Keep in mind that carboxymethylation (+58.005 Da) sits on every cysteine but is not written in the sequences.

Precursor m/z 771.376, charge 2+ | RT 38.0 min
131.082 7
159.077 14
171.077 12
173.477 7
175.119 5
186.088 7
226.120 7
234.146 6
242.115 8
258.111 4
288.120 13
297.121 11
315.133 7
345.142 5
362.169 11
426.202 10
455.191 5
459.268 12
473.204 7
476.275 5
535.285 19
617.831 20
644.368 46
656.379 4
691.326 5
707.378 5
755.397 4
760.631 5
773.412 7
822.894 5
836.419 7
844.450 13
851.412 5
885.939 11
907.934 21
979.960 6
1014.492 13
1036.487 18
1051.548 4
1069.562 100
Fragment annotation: 234.146 = y2 +SK; 476.275 = y4 +LE; 644.368 = y6 +PA; 773.412 = y7 +E; 844.450 = y8 +A; 1069.562 = y10 +PQ; 535.285 = y10++; 159.077 = b2 +SA; 288.120 = b3 +E; 345.142 = b4 +G; 473.204 = b5 +Q; 755.397 = y7-H2O; 1051.548 = y10-H2O; 455.191 = b5-H2O; 131.082 = a2; 186.088 = int. GQ; 226.120 = int. QP; 258.111 = int. AEG; 297.121 = int. EGQ-H2O; 315.133 = int. EGQ; 426.202 = int. PQAE
ID: SAEGQPQAEPALESK
P(correct): 99%
PTMs: none; Molecular formula: C64H104N18O26; Precursor neutral mass: 1540.737 Da; Order not fixed by the main ion series: S1-A2, P6-Q7, P10-A11, L12-E13, S14-K15

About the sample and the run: Origin (species): Sus scrofa. Conditions of this sample: material: small intestinal submucosa; treatment: decellularized (commercial). Digest: trypsin. MS instrument: Orbitrap Fusion.